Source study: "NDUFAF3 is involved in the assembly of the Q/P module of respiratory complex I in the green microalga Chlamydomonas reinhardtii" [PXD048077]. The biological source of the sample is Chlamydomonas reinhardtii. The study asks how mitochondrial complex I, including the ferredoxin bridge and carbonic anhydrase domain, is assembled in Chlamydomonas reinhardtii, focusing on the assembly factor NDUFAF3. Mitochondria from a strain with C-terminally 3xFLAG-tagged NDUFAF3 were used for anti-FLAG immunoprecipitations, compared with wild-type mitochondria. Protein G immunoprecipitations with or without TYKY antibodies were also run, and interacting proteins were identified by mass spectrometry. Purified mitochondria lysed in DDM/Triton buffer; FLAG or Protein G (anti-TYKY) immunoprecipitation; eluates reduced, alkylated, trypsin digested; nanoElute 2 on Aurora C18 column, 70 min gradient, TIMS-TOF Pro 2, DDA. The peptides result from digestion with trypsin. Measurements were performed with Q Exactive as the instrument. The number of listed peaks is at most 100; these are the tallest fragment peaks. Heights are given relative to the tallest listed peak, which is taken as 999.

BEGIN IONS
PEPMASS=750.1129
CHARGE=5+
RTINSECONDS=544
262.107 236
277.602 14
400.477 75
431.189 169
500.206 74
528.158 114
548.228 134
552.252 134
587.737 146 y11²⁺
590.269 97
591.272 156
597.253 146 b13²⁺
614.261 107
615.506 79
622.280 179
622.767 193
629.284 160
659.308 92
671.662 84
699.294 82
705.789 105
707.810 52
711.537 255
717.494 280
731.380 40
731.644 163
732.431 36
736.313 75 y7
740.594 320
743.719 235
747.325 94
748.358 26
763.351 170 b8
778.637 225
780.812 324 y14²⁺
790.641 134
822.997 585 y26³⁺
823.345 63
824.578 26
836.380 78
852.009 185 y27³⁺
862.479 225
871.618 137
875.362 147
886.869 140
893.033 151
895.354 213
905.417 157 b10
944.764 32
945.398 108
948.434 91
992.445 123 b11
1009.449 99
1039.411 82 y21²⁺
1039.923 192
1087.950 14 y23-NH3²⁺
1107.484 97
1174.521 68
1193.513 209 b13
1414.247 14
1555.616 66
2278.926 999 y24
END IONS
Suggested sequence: AGHPPESSAASNSSTSSGGSGTGAGSRDDEHGDGQDSSSR
Confidence in the match: 90%
Modified residues: none
Formula: C141H220N52O69
Monoisotopic mass: 3745.5305 Da
Precursor mass error: -0.6 ppm
Backbone bonds with an ion: 10 of 39
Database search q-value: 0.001
Protein match: Uncharacterized protein (CHLRE_12g541950v5, A0A2K3D6U2)
Position in protein: 387-426
Measured neutral mass: 3745.528 Da